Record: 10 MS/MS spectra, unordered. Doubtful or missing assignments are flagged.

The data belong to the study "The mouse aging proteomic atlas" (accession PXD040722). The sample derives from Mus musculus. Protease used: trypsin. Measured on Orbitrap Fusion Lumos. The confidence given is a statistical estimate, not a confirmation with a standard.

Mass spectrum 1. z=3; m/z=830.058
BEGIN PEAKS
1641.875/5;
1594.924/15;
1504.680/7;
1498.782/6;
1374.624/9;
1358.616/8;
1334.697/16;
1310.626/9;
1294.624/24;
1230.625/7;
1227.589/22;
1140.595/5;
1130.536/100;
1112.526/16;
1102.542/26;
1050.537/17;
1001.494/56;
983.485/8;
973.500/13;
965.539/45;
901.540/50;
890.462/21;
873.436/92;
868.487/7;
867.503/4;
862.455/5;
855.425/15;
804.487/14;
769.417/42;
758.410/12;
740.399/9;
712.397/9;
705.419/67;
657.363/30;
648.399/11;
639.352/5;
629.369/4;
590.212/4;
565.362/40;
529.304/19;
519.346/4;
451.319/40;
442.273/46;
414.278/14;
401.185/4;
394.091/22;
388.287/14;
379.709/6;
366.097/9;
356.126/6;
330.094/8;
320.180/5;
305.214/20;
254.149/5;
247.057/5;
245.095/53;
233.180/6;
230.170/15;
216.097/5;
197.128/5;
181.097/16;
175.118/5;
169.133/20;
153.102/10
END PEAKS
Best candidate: [+304.2071]-HSQTDQEPM[+15.9949]C[+45.9877]PVGM[+15.9949]NK[+304.2071] [strong]
Fragment assignments: internal PV-CO (169.133); internal PV (197.128); internal SQ (216.097); internal PM[+15.9949] (245.095); internal C[+45.9877]P (247.057); internal PVG (254.149); whole tag (305.214); b3-H2O²⁺ (320.180); b4²⁺ (379.709); internal PM[+15.9949]C[+45.9877] (394.091); internal PVGM[+15.9949] (401.185); a1 (414.278); b1 (442.273); y1 (451.319); b2 (529.304); y2 (565.362); internal PM[+15.9949]C[+45.9877]PV (590.212); a3 (629.369); b3-H2O (639.352); y3-CH4SO (648.399); b3 (657.363); y4-CH4SO (705.419); y3 (712.397); b4-H2O (740.399); b4 (758.410); y4 (769.417); y5-CH4SO (804.487); b5-H2O (855.425); y5 (868.487); b5 (873.436); y6-CH4SO (901.540); y6 (965.539); a6 (973.500); b6-H2O (983.485); b6 (1001.494); y7-CH4SO (1050.537); a7 (1102.542); b7-H2O (1112.526); b7 (1130.536); b8 (1227.589); y9-CH4SO (1294.624); b9-CH4SO (1310.626); y9 (1358.616); b9 (1374.624)

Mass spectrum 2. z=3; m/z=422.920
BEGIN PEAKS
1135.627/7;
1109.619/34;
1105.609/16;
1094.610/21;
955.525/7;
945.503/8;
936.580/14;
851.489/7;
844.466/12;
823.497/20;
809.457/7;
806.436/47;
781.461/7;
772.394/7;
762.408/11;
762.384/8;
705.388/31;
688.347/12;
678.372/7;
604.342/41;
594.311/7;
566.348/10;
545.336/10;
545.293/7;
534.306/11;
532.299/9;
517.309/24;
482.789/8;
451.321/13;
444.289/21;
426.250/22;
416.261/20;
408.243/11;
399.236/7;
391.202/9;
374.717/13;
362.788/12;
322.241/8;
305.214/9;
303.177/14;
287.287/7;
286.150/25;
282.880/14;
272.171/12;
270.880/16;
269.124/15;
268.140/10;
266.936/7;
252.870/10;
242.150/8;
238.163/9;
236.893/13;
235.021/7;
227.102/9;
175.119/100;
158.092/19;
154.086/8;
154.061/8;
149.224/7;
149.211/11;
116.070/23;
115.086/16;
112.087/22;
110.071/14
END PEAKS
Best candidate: [+304.2071]-RTTSTLQR [very strong]
Order not fixed by the main ion series: none
Fragment assignments: immonium R-NH3 (112.087); y1-NH3 (158.092); y1 (175.119); y2-NH3 (286.150); y2 (303.177); whole tag (305.214); y3-NH3 (399.236); y3 (416.261); b5²⁺ (426.250); b6²⁺ (482.789); y4 (517.309); b2-NH3 (545.336); y5 (604.342); y6 (705.388); y7 (806.436); a5 (823.497); b5 (851.489)

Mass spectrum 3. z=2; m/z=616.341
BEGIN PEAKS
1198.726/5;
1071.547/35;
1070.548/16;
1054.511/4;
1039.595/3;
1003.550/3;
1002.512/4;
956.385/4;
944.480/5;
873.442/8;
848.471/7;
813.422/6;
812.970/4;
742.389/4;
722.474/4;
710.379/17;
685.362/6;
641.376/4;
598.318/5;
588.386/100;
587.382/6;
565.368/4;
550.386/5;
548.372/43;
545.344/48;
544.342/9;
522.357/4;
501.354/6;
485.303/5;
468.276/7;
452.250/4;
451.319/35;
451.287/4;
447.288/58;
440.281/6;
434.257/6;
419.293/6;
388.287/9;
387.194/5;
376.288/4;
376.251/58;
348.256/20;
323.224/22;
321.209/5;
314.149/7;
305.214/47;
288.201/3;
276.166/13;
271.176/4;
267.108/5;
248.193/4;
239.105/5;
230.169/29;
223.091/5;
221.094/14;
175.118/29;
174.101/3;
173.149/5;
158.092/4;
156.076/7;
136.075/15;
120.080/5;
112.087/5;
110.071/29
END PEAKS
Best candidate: [+304.2071]-NAGYYALR [strong]
Order not fixed by the main ion series: none
Fragment assignments: immonium R-NH3 (112.087); immonium Y (136.075); y1-NH3 (158.092); y1 (175.118); y2-NH3 (271.176); y2 (288.201); whole tag (305.214); y5 (685.362); b4 (710.379); y6 (742.389); y7 (813.422); b5 (873.442); b6 (944.480)

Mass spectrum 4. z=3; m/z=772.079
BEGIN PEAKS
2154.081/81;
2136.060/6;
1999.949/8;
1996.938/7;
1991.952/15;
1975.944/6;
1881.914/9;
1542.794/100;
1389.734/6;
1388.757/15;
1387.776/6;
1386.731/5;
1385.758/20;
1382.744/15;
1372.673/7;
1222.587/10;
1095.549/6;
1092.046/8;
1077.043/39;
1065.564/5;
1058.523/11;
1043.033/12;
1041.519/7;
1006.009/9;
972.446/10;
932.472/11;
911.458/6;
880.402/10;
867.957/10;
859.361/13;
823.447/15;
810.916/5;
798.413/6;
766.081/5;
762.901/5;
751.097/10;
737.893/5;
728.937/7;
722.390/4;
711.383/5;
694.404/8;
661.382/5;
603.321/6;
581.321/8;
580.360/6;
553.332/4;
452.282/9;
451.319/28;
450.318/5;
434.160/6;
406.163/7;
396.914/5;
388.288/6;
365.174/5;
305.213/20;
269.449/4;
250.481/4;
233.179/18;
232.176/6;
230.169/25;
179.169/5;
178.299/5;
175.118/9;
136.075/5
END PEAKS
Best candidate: [+304.2071]-FEC[+45.9877]EISK[+304.2071]ENEK[+304.2071] [strong]
Fragment assignments: whole tag (305.213); y1 (451.319); b1 (452.282); a2 (553.332); y2 (580.360); b2 (581.321); y3 (694.404); precursor-H2O³⁺ (766.081); b8²⁺ (810.916); y4 (823.447); b4 (859.361); b5 (972.446)

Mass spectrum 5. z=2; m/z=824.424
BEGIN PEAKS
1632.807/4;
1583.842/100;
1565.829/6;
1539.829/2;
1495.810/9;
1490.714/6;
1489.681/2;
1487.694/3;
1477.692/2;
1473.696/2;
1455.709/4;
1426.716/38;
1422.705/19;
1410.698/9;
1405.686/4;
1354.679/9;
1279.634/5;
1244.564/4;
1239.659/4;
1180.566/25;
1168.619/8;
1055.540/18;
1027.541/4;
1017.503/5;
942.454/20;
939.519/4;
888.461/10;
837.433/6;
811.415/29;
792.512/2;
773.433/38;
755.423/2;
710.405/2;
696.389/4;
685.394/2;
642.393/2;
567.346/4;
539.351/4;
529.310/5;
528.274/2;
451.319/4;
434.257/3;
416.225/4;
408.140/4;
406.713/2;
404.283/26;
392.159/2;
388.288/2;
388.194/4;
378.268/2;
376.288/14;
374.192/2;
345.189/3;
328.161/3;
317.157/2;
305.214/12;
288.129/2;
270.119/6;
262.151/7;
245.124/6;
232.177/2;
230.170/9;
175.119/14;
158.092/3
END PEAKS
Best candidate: [+304.2071]-VYEDMILAM[+15.9949]SR [very strong]
Order not fixed by the main ion series: none
Fragment assignments: y1-NH3 (158.092); y1 (175.119); y2-NH3 (245.124); y2 (262.151); whole tag (305.214); y6-NH3²⁺ (345.189); a1 (376.288); y3-NH3 (392.159); b1 (404.283); internal YED (408.140); y4-CH4SO (416.225); y5-CH4SO (529.310); a2 (539.351); b2 (567.346); y6-CH4SO (642.393); b3 (696.389); y7-CH4SO (773.433); b4 (811.415); y7 (837.433); y8-CH4SO (888.461); b5 (942.454); y9-CH4SO (1017.503); a6 (1027.541); b6 (1055.540); b7 (1168.619); y10-CH4SO (1180.566); b8 (1239.659); y10 (1244.564); b10-H2O (1455.709)

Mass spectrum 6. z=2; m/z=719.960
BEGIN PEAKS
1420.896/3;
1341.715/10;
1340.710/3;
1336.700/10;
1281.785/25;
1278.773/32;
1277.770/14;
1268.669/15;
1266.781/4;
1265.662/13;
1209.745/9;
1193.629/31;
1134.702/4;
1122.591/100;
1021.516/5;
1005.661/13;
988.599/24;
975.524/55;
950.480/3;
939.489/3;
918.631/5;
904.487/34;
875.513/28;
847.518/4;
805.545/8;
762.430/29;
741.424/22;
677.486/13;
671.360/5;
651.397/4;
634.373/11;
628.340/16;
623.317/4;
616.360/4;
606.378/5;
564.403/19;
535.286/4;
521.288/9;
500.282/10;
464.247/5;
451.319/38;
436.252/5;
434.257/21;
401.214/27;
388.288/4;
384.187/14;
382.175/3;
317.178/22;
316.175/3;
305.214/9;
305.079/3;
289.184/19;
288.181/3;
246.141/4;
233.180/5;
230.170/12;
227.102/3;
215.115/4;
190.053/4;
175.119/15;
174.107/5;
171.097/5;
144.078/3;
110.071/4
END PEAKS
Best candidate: [+304.2071]-ESLQLIK[+304.2071] [very weak]; [+304.2071]-ESLQLLK[+304.2071] [very weak]; [+304.2071]-ESIQILK[+304.2071] [very weak]
Fragment assignments, assuming the first: whole tag (305.214); b1 (434.257); y1 (451.319); b2 (521.288); y2 (564.403); a3 (606.378); b3-H2O (616.360); b3 (634.373); y3 (677.486); b4 (762.430); y4 (805.545); a5 (847.518); b5 (875.513); y5 (918.631); b6 (988.599); y6 (1005.661)

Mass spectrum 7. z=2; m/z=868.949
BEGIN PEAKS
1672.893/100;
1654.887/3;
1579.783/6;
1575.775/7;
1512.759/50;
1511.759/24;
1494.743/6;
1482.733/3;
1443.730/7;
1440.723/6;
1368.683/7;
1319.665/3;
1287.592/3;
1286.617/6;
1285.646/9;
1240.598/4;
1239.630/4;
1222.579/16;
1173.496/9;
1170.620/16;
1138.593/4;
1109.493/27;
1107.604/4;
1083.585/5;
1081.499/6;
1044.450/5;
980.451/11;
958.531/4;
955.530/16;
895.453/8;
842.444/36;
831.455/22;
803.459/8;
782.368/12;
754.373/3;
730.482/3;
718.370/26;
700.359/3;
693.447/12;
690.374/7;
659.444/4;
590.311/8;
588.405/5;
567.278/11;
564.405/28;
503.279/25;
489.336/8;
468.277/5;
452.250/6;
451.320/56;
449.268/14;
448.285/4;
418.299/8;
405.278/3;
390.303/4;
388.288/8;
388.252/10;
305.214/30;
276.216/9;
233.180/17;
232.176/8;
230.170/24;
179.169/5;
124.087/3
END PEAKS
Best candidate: [+304.2071]-M[+15.9949]DSQIC[+45.9877]ELK[+304.2071] [strong]
Fragment assignments: whole tag (305.214); y1 (451.320); b1 (452.250); b2-CH4SO (503.279); y2 (564.405); b2 (567.278); b3-CH4SO (590.311); y3 (693.447); b4-CH4SO (718.370); a4 (754.373); b4 (782.368); b5-CH4SO (831.455); y4 (842.444); b5 (895.453); y5 (955.530); b6-CH4SO (980.451); b6 (1044.450); y6 (1083.585); b7-CH4SO (1109.493); y7 (1170.620); b7 (1173.496); b8-CH4SO (1222.579); y8 (1285.646)

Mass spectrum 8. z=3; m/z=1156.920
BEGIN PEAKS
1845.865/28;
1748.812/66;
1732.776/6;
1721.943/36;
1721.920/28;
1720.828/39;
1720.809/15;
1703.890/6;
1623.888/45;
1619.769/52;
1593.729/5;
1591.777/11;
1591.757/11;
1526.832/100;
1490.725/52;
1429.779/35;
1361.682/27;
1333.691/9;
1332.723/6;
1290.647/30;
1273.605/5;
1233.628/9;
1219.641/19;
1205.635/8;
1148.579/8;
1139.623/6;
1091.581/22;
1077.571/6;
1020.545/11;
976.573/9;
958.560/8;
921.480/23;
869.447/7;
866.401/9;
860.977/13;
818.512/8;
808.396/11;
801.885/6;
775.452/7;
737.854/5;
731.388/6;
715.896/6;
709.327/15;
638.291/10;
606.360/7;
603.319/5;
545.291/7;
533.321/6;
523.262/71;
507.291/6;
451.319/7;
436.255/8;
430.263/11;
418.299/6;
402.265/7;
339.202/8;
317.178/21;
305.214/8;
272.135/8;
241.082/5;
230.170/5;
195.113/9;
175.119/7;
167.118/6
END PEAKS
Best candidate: [+304.2071]-RGGGGSGGGGTQGAEEEPPPPLQAVLVADSFNR [very strong]
Order not fixed by the main ion series: R1-Q12, S30-N32
Fragment assignments: internal PP-CO (167.118); y1 (175.119); internal PP (195.113); y2-NH3 (272.135); whole tag (305.214); internal PLQ (339.202); internal PPLQ (436.255); internal PPLQA (507.291); y4 (523.262); internal PPLQAV (606.360); y5 (638.291); y6 (709.327); y7 (808.396); y16²⁺ (860.977); b17-NH3²⁺ (866.401); y8 (921.480); y9 (1020.545); y10 (1091.581); a12 (1205.635); y11 (1219.641); b12 (1233.628); b13 (1290.647); y12 (1332.723); a14 (1333.691); b14 (1361.682); y13 (1429.779); b15 (1490.725); y14 (1526.832); a16 (1591.777); b16 (1619.769); y15 (1623.888); a17 (1720.809); b17 (1748.812); b18 (1845.865)

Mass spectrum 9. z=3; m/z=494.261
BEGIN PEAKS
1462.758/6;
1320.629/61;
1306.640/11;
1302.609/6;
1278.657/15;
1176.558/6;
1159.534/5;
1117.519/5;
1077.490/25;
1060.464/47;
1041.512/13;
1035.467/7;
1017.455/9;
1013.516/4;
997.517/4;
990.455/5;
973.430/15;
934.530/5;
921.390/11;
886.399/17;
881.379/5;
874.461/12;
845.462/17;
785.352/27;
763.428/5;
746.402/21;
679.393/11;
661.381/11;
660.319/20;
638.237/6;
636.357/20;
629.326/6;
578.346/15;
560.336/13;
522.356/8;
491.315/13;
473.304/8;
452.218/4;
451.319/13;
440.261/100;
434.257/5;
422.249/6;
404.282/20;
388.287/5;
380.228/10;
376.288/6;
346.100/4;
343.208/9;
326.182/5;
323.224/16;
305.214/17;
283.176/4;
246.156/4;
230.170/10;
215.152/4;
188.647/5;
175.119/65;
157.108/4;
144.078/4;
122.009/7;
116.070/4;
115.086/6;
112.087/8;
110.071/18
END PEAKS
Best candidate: [+304.2071]-VSSTC[+45.9877]GRPPAR [strong]
Fragment assignments: immonium R-NH3 (112.087); y1-H2O (157.108); y1 (175.119); y2 (246.156); whole tag (305.214); y3-NH3 (326.182); y3 (343.208); a1 (376.288); b1 (404.282); y4-H2O (422.249); y4 (440.261); y8²⁺ (452.218); b2-H2O (473.304); b2 (491.315); b3-H2O (560.336); b3 (578.346); y6-NH3 (636.357); b4-H2O (661.381); b4 (679.393); y7-NH3 (785.352); y8-NH3 (886.399); y9-NH3 (973.430); y9 (990.455); a7 (1013.516); b7 (1041.512); y10-NH3 (1060.464); y10 (1077.490)

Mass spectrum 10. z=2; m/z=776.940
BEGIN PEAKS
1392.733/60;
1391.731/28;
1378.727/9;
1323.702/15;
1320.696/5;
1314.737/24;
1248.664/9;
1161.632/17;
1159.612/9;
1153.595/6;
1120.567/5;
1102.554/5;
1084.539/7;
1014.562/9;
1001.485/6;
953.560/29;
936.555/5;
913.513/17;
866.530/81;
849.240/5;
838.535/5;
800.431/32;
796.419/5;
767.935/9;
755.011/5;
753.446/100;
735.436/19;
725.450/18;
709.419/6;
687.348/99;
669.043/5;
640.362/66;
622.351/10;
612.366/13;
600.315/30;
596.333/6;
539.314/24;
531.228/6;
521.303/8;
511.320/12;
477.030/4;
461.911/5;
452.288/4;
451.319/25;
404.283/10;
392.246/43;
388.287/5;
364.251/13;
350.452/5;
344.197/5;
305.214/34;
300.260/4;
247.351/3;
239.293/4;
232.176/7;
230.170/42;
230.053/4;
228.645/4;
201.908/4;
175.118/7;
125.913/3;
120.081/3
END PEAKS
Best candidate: [+304.2071]-SFTLISC[+45.9877]K[+304.2071] [strong]
Fragment assignments: immonium F (120.081); whole tag (305.214); a1 (364.251); b1 (392.246); y1 (451.319); a2 (511.320); b2-H2O (521.303); b2 (539.314); y2 (600.315); a3 (612.366); b3-H2O (622.351); b3 (640.362); y3 (687.348); a4 (725.450); b4-H2O (735.436); b4 (753.446); precursor-H2O²⁺ (767.935); y4 (800.431); a5 (838.535); b5 (866.530); y5 (913.513); b6 (953.560); y6 (1014.562); b7-H2O (1084.539); b7 (1102.554); y7 (1161.632)